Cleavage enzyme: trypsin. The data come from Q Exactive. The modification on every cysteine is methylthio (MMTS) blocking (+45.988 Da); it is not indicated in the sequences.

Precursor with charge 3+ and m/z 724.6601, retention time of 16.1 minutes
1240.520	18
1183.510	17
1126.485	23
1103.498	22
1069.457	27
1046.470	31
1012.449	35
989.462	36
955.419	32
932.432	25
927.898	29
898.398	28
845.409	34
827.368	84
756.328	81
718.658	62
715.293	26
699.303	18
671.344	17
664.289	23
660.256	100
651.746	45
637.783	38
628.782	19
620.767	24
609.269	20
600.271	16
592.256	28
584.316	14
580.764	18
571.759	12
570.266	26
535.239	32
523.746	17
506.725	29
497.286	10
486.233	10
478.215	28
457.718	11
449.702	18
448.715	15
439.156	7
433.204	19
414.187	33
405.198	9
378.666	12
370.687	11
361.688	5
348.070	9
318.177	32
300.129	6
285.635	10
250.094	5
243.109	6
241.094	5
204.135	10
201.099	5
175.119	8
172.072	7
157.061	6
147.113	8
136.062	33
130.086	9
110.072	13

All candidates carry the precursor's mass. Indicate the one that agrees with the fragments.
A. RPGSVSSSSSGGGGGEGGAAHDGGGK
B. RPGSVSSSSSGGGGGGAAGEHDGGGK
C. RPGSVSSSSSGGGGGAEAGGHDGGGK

Final answer: B, RPGSVSSSSSGGGGGGAAGEHDGGGK.

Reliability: 99%
Explained peaks: H immonium 110.07, y1-NH3+ 130.09, y1+ 147.11, internal-GGG 172.07, y2+ 204.14, internal-GGGA 243.11, y6++ 285.64, y4+ 318.18, b8-H2O++ 370.69, y8++ 378.67, y9++ 414.19, y5+ 433.20, internal-GEHD 439.16, y10++ 449.70, b10-H2O++ 457.72, y11++ 478.22, b11-H2O++ 486.23, b5+ 497.29, y12++ 506.73, b12++ 523.75, y13++ 535.24, y6+ 570.27, b14-H2O++ 571.76, b14++ 580.76, b6+ 584.32, y15++ 592.26, b15-H2O++ 600.27, b15++ 609.27, y16++ 620.77, b16-H2O++ 628.78, b16++ 637.78, y17++ 664.29, b7+ 671.34, y7+ 699.30, precursor-H2O+++ 718.66, y8+ 756.33, y9+ 827.37, b9+ 845.41, y10+ 898.40, b22++ 927.90, b10+ 932.43, y11+ 955.42, b11+ 989.46, y12+ 1012.45, b12+ 1046.47, y13+ 1069.46, b13+ 1103.50, y14+ 1126.49, y15+ 1183.51, y16+ 1240.52